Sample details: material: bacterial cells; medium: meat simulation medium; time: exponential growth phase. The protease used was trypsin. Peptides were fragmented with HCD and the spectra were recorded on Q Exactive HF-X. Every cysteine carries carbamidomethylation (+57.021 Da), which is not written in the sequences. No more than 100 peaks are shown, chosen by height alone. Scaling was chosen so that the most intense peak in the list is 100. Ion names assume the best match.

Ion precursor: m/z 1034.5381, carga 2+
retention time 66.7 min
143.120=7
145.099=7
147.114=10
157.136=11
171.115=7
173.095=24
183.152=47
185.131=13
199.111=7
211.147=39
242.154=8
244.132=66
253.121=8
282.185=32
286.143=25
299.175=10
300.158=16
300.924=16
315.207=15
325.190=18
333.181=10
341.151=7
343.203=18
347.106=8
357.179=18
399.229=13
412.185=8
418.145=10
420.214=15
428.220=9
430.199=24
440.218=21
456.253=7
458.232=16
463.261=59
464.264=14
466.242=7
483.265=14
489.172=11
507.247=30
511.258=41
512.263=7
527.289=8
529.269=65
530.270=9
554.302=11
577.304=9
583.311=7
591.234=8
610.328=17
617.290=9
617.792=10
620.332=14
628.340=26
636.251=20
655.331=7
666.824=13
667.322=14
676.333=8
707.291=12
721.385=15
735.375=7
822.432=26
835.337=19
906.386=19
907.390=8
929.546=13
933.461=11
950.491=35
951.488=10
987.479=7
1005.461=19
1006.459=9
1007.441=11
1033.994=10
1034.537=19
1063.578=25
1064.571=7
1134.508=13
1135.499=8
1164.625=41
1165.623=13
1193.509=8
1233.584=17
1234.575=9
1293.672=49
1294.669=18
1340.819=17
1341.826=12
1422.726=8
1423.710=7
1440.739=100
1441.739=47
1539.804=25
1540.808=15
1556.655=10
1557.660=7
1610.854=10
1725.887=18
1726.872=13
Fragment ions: 143.120 [internal AV-CO]; 145.099 [a2]; 147.114 [y1]; 171.115 [internal AV]; 173.095 [b2]; 242.154 [internal IQ]; 244.132 [b3]; 286.143 [internal AVD]; 315.207 [a4]; 325.190 [b4-H2O]; 333.181 [y3]; 343.203 [b4]; 357.179 [internal AAVD]; 420.214 [y4]; 440.218 [b5-H2O]; 458.232 [b5]; 507.247 [y5]; 511.258 [b6-H2O]; 512.263 [b6-H2O M+1]; 529.269 [b6]; 530.270 [b6 M+1]; 610.328 [b7-H2O]; 620.332 [y6]; 628.340 [b7]; 721.385 [y7]; 822.432 [y8]; 933.461 [y9-NH3]; 950.491 [y9]; 951.488 [y9 M+1]; 1034.537 [precursor++]; 1063.578 [y10]; 1164.625 [y11]; 1165.623 [y11 M+1]; 1293.672 [y12]; 1294.669 [y12 M+1]; 1422.726 [y13-H2O]; 1423.710 [y13-NH3]; 1440.739 [y13]; 1441.739 [y13 M+1]; 1539.804 [y14]; 1540.808 [y14 M+1]; 1610.854 [y15]; 1725.887 [y16]
Candidate peptides: {"TAAVDAVFETIQTTLSSGEK": "99%"}
Mods: none; Monoisotopic mass: 2067.0372 Da; Precursor mass error: +11.8 ppm; Explained intensity: 56%; Bonds covered: 17 of 19; From protein: DNA-binding protein HU (RAK27_17515, A0AAW9KA31); Location: 23-42; Species: Carnobacterium maltaromaticum; Neutral mass: 2067.062 Da